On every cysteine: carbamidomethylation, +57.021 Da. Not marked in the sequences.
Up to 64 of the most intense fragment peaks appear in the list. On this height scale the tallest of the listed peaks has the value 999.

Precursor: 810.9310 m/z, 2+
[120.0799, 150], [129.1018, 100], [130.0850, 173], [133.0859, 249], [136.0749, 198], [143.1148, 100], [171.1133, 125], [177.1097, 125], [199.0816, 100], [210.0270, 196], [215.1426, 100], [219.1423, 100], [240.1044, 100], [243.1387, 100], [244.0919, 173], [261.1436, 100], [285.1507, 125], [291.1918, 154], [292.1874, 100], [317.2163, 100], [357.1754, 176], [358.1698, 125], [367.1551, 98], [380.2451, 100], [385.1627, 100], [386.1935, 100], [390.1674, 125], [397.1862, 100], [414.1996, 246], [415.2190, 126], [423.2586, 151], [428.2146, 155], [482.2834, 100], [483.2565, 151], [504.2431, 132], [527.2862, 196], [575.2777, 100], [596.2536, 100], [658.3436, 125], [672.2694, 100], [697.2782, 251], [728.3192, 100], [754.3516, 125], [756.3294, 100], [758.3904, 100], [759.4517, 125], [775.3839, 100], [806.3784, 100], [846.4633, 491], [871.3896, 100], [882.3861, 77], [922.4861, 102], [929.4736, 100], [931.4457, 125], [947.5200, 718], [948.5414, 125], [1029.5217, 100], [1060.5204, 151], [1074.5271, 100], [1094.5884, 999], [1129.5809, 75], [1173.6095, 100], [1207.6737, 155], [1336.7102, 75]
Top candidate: AVNELFTSSNQIGLK (99%)
Mods: none
Matched intensity: 43%
Cleavages seen: 7 of 14
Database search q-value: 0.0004
Order not shown by the fragments: A1-V2, S8-I12, G13-K15
Peak labels:
317.2163  y3+
846.4633  y8+
947.5200  y9+
1094.5884  y10+
1207.6737  y11+
1336.7102  y12+
171.1133  b2+
285.1507  b3+
414.1996  b4+
527.2862  b5+
129.1018  y1-H2O+
130.0850  y1-NH3+
415.2190  y8-NH3++
931.4457  b9-H2O+
357.1754  internal-NEL
504.2431  internal-NELF
120.0799  imm(F)

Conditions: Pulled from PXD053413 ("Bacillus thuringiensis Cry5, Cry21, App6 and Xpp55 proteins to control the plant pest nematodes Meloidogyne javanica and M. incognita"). Sample species: Bacillus thuringiensis. Digestion enzyme: trypsin. Instrument for these spectra: TripleTOF 6600.